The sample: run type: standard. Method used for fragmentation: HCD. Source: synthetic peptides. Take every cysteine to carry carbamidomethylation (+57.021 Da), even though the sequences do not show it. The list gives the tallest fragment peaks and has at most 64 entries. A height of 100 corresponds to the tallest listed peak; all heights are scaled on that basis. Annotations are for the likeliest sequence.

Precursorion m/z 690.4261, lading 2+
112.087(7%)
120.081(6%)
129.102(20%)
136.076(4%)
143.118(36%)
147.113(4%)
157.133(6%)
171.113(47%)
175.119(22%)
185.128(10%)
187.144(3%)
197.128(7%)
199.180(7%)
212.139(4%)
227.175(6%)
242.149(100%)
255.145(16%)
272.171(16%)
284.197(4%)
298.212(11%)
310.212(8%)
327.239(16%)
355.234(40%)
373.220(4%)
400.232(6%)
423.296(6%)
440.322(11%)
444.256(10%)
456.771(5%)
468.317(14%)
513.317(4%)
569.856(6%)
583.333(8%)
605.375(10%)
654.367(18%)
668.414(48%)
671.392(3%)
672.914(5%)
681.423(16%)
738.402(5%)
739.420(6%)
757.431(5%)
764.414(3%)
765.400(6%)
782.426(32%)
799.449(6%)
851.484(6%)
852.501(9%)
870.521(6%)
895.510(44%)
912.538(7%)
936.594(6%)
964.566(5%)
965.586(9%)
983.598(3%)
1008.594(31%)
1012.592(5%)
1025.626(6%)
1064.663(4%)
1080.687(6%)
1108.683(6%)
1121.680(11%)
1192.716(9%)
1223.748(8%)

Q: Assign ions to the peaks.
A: R-NH3 immonium (112.09), a2 (143.12), int. IA-CO (157.13), b2 (171.11), y1 (175.12), int. IA (185.13), int. LL-CO (199.18), int. LL (227.18), b3 (242.15), y2-NH3 (255.15), y2 (272.17), int. IAL (298.21), a4 (327.24), b4 (355.23), y3 (373.22), y7++ (400.23), a5 (440.32), y4 (444.26), y8++ (456.77), b5 (468.32), y9++ (513.32), y10++ (569.86), y5-NH3 (583.33), y11++ (605.38), y6-NH3 (654.37), y6 (671.39), precursor-H2O++ (681.42), y7-NH3 (782.43), y7 (799.45), y8-NH3 (895.51), y8 (912.54), b9 (936.59), y9-NH3 (1008.59), y9 (1025.63), a11 (1080.69), b11 (1108.68), y10-NH3 (1121.68), y11-NH3 (1192.72)

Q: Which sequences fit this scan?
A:
* GIALLLQARATPR (prob. 99%)

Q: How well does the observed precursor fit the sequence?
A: The calculated value is m/z 690.4277, and the resulting error is -2.3 ppm.

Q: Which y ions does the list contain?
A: y1, y2, y3, y4, y6, y7, y8, y9, y10 and y11.